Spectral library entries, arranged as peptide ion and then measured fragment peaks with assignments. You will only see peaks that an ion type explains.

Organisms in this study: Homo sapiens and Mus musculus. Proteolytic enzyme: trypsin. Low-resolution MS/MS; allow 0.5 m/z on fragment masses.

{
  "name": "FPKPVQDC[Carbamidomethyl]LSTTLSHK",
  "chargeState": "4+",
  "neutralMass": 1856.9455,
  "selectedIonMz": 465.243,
  "mzs": [343.89,645.39,686.43,687.40],
  "intensities": [100,40,32,17],
  "assignment": ["y6 2+","y11 2+","y6","y6 isotope"]
}
Estimated probability: 99%